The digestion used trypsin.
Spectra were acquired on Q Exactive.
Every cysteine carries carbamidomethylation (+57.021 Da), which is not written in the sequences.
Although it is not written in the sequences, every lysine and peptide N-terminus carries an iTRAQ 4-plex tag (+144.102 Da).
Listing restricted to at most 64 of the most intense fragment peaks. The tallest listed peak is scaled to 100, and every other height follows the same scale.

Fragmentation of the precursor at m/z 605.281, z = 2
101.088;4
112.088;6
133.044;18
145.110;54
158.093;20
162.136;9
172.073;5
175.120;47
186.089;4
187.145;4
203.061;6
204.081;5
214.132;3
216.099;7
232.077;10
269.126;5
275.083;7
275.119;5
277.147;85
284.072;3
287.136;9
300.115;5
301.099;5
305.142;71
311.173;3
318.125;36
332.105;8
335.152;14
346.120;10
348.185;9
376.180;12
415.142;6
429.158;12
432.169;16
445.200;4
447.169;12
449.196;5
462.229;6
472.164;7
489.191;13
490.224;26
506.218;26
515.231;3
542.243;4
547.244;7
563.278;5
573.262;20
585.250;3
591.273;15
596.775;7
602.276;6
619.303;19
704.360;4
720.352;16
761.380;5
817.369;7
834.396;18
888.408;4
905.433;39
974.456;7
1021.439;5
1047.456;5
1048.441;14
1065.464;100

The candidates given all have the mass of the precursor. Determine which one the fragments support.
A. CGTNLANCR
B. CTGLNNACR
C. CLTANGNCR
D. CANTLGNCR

D, CANTLGNCR.

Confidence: 99%
Annotation: 112.088: imm(R-NH3) | 133.044: imm(C(cam)) | 145.110: intact tag | 158.093: y1-NH3 | 172.073: internal GN | 175.120: y1 | 186.089: internal AN | 216.099: internal NT | 269.126: internal ANT-H2O | 275.083: internal NC | 277.147: a1 | 287.136: internal ANT | 305.142: b1 | 318.125: y2-NH3 | 332.105: internal GNC | 335.152: y2 | 348.185: a2 | 376.180: b2 | 432.169: y3-NH3 | 449.196: y3 | 462.229: a3 | 489.191: y4-NH3 | 490.224: b3 | 506.218: y4 | 563.278: a4 | 573.262: b4-H2O | 591.273: b4 | 596.775: precursor-NH3++ | 602.276: y5-NH3 | 619.303: y5 | 704.360: b5 | 720.352: y6 | 761.380: b6 | 817.369: y7-NH3 | 834.396: y7 | 888.408: y8-NH3 | 905.433: y8